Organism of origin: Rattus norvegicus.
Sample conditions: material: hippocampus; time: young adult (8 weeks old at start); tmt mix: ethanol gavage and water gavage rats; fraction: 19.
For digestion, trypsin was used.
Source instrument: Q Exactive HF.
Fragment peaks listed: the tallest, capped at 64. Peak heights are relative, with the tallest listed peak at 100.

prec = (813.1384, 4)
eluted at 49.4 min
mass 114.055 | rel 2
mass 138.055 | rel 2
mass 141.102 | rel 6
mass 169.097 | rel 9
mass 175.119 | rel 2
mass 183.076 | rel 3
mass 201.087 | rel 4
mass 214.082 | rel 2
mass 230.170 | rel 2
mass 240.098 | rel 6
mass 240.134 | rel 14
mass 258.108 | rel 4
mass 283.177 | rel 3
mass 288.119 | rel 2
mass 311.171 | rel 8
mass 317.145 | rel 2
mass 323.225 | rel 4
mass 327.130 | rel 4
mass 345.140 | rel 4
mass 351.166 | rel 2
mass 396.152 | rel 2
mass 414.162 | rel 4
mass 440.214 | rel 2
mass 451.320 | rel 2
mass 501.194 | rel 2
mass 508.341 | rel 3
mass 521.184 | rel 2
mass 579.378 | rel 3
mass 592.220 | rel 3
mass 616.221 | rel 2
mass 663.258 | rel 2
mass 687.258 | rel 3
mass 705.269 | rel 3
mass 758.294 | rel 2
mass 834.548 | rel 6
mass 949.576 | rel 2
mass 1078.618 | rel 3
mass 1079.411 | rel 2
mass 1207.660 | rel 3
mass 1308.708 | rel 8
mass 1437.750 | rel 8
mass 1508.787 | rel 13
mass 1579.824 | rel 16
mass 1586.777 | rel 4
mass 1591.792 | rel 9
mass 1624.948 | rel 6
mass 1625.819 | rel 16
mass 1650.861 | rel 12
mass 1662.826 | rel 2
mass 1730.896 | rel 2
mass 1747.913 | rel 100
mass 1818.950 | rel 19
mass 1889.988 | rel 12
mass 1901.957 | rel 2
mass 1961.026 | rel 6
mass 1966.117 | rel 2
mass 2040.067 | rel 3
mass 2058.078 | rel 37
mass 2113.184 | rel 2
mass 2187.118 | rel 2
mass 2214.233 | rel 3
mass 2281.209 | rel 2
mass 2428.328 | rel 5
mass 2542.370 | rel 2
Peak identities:
114.06,b1
141.10,int. PA-CO
169.10,int. PA
175.12,y1
183.08,b2-H2O
201.09,b2
240.10,b3-H2O
240.13,int. PAA
258.11,b3
288.12,int. AES
311.17,int. PAAA
317.15,a4
327.13,b4-H2O
345.14,b4
414.16,b5-H2O
440.21,int. PAAAE
501.19,b6-H2O
616.22,b7-H2O
687.26,b8-H2O
705.27,b8
758.29,b9-H2O
834.55,y4
949.58,y5
1078.62,y6
1207.66,y7
1308.71,y8
1437.75,y9
1508.79,y10
1579.82,y11
1650.86,y12
1730.90,y13-NH3
1747.91,y13
1818.95,y14
1889.99,y15
1961.03,y16
2040.07,y17-H2O
2058.08,y17
2187.12,y18
Likeliest peptide: (+42.01)-ASGSSSDAAESAEPAAAPAAAETEEDQVK(+304.21)R (near certain)
Modified residues: acetylation on the N-terminus and a TMTpro tag on K29 | Elemental formula: C126[13C]7H214N36[15N]2O56 | Explained intensity: 79% | Bond coverage: 21 of 29 | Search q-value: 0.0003 | Order not fixed by the main ion series: S5-A8, A9-A12, Q27-K29